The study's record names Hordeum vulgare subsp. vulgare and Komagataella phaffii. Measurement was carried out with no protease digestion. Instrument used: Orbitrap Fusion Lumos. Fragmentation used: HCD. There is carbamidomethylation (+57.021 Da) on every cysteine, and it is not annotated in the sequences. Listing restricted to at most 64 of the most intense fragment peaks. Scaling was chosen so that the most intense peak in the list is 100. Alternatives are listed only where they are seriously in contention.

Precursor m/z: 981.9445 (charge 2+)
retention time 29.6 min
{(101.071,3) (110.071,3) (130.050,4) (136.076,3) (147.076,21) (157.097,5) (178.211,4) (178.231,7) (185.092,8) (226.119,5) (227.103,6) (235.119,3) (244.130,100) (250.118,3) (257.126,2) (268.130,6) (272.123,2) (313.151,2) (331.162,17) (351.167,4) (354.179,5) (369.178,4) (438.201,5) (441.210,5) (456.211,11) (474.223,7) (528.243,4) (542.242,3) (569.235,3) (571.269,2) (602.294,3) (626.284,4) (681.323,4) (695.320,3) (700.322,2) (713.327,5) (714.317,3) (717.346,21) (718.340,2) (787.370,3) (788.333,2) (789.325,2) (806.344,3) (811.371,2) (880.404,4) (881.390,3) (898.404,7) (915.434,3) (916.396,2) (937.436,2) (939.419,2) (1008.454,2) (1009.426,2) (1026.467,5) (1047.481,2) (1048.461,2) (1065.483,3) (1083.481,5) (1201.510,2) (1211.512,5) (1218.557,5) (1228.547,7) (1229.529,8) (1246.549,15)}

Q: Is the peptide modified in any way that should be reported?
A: None.

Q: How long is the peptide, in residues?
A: Length: 19 residues.

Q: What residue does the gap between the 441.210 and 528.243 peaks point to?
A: With a residue mass of 87.032, serine (S) matches the gap of 87.033.

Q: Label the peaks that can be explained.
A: y(2) (244.130); y(7) (717.346); y(1) (147.076); y(3) (331.162); b(12) (1246.549); b(2) (185.092); b(12)-NH3 (1229.529); b(12)-H2O (1228.547); PSTTS internal (474.223); b(9) (898.404); y(2)-NH3 (227.103); y(2)-H2O (226.119); a(12) (1218.557); b(11) (1083.481); b(7) (713.327); b(4) (441.210); PQQ internal (354.179); b(10) (1026.467); a(2) (157.097); y(1)-NH3 (130.050); y(8) (880.404); b(5) (528.243); y(10) (1065.483); imm Q (101.071); b(9)-NH3 (881.390); b(7)-H2O (695.320); imm Y (136.076); y(7)-NH3 (700.322); b(3) (313.151); b(10)-NH3 (1009.426); b(10)-H2O (1008.454); y(9) (937.436); y(10)-H2O (1047.481); y(10)-NH3 (1048.461); QQ internal (257.126)

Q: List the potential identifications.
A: SPQQSGQGQQGYPSTTSPQ, firm, 99%

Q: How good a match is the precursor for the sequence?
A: Since the calculated m/z is 981.9430, the error works out to +1.5 ppm.

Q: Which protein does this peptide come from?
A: D hordein (A0A8I6WKF6, Hordeum vulgare), residues 274 to 292; number of other genes with the same peptide: 2.

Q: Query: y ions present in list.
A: y1, y2, y3, y7, y8, y9 and y10.